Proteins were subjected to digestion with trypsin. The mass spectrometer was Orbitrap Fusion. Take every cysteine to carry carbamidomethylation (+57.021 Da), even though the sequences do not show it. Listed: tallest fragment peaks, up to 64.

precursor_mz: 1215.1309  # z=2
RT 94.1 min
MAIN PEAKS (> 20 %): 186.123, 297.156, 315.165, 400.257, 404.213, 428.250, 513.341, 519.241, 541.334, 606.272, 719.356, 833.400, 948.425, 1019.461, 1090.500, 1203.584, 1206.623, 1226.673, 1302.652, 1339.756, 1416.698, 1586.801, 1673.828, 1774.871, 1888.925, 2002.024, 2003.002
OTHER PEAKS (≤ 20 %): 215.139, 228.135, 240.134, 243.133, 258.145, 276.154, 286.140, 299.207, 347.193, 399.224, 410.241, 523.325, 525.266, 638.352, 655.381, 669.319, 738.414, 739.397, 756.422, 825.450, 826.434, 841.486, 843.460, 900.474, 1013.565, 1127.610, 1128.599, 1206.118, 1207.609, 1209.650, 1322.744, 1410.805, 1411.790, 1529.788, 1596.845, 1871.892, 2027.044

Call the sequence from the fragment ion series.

A precursor at m/z 1215.1309 with charge 2+ means a neutral mass of 2428.247 Da.

y ladder from the C-terminus, baseline water + proton = 19.018:
y2 276.154: +257.136 = maybe A + W, or E + K, or R + T; order not shown
y3 347.193: +71.039 = A
y4 404.213: +57.020 = G
y5 519.241: +115.028 = D
y6 606.272: +87.031 = S
y7 719.356: +113.084 = L/I
y8 833.400: +114.044 = N
y9 948.425: +115.025 = D
y10 1019.461: +71.036 = A
y11 1090.500: +71.039 = A
y12 1203.584: +113.084 = L/I
y13 1302.652: +99.068 = V
y14 1416.698: +114.046 = N
y15 1529.788: +113.090 = L/I
y16 1586.801: +57.013 = G
y17 1673.828: +87.027 = S
y18 1774.871: +101.043 = T
y19 1888.925: +114.054 = N
y20 2002.024: +113.099 = L/I
Interval from the last y ion to the full peptide (MH+): 427.23 = an unresolved gap

Beginning at a proton (1.007), read the b ions from the N-terminus:
b2 186.123: +185.116 = maybe G + K; order not shown
b3 315.165: +129.042 = E
b4 428.250: +113.085 = L/I
b5 541.334: +113.084 = L/I
b6 655.381: +114.047 = N
b7 756.422: +101.041 = T
b8 843.460: +87.038 = S
b9 900.474: +57.014 = G
b10 1013.565: +113.091 = L/I
b11 1127.610: +114.045 = N
b12 1226.673: +99.063 = V
b13 1339.756: +113.083 = L/I
b14 1410.805: +71.049 = A

So far the sequence reads [gap 185.116]ELLNTSGLNVLAADNLSDGA[gap 257.136], with masses in place of the unread parts. L stands for leucine or isoleucine, which have the same mass.

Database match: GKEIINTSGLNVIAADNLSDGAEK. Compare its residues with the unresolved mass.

GK weighs 185.116, for the gap of 185.116.
EK weighs 257.138, for the gap of 257.136.
Peptide mass: 2428.245 Da (calculated).

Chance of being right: 0.99
Annotation:
186.123 → b2
215.139 → EI-CO internal
228.135 → IN internal
243.133 → EI internal
258.145 → y2-H2O
276.154 → y2
297.156 → b3-H2O
315.165 → b3
347.193 → y3
400.257 → a4
404.213 → y4
410.241 → b4-H2O
428.250 → b4
513.341 → a5
519.241 → y5
523.325 → b5-H2O
541.334 → b5
606.272 → y6
638.352 → b6-NH3
655.381 → b6
719.356 → y7
738.414 → b7-H2O
739.397 → b7-NH3
756.422 → b7
825.450 → b8-H2O
826.434 → b8-NH3
833.400 → y8
843.460 → b8
900.474 → b9
948.425 → y9
1013.565 → b10
1019.461 → y10
1090.500 → y11
1127.610 → b11
1203.584 → y12
1206.118 → precursor-H2O++
1206.623 → precursor-NH3++
1209.650 → b12-NH3
1226.673 → b12
1302.652 → y13
1322.744 → b13-NH3
1339.756 → b13
1410.805 → b14
1416.698 → y14
1529.788 → y15
1586.801 → y16
1596.845 → b16
1673.828 → y17
1774.871 → y18
1871.892 → y19-NH3
1888.925 → y19
2002.024 → y20